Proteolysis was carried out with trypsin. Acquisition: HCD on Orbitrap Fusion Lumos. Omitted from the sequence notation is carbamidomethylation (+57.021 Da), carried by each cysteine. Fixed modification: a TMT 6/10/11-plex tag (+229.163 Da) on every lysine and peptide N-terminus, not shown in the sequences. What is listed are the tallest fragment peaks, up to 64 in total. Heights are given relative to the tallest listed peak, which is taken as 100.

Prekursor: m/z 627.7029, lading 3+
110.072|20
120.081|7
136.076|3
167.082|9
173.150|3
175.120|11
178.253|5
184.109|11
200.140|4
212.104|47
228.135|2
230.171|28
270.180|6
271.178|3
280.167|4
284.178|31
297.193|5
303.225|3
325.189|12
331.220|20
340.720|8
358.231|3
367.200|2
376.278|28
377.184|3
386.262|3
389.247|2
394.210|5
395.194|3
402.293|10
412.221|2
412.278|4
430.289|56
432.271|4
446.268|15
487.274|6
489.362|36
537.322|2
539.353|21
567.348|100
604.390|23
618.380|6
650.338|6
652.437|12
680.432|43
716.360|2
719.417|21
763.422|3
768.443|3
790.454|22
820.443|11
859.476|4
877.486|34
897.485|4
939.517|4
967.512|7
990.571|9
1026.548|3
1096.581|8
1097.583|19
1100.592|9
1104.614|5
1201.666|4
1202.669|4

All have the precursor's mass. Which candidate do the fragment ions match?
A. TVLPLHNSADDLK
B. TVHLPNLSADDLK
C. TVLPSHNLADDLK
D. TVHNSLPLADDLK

B, i.e. TVHLPNLSADDLK. Matching b and y ions: 8 for A, 17 for B, 7 for C and 9 for D.

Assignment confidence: secure
Explained peaks:
110.072: imm. H
184.109: int(PN-CO)
200.140: int(NL-CO)
212.104: int(PN)
228.135: int(NL)
230.171: whole tag
284.178: b3++
303.225: a1
325.189: int(LPN)
331.220: b1
340.720: b4++
376.278: y1
389.247: b5++
402.293: a2
412.221: int(PNLS)
412.278: b2-H2O
430.289: b2
446.268: b6++
487.274: y7-NH3++
489.362: y2
537.322: b8-H2O++
539.353: a3
567.348: b3
604.390: y3
652.437: a4
680.432: b4
719.417: y4
790.454: y5
859.476: y6-H2O
877.486: y6
990.571: y7
1104.614: y8
1201.666: y9
1202.669: y9 isotope